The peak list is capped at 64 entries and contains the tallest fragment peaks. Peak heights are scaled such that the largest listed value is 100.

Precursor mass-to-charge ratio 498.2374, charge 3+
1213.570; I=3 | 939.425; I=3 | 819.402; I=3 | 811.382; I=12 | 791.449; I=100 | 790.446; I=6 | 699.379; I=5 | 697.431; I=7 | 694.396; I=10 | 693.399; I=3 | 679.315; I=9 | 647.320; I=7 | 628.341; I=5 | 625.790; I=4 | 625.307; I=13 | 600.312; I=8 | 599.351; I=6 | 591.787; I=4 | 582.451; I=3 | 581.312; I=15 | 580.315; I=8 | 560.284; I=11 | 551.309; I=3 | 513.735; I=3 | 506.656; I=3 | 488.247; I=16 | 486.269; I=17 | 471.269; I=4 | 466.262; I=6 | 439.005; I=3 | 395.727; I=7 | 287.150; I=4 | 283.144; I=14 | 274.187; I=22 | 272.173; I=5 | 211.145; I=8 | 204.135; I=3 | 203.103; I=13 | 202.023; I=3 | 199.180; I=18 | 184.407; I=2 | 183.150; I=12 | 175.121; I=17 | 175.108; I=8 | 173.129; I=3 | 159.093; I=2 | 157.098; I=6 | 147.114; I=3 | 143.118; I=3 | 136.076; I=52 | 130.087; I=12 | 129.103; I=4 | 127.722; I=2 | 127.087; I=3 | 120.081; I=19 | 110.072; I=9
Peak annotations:
Imm-Y	136.076
Imm-F	120.081
y1	175.121
y4	488.247
a2	283.144
y5	625.307
y6	811.382
Imm-H	110.072
y10^2+	591.787
Imm-W	159.093
Ranking:
1. YFSGVQWHPSER [0.99]
PTMs: none; Formula: C69H93N19O19; Precursor mass error: +0.6 ppm; Observed mass: 1491.690 Da

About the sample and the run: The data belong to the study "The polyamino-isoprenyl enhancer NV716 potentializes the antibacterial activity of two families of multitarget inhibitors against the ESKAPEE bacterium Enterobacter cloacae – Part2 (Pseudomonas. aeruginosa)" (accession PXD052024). The biological material was derived from Pseudomonas aeruginosa BWHPSA046. Cleavage enzyme: trypsin. The experiment used Q Exactive Plus as its mass spectrometer. The peak lists were processed by MaxQuant, which moves fragments of known charge to their 1+ m/z.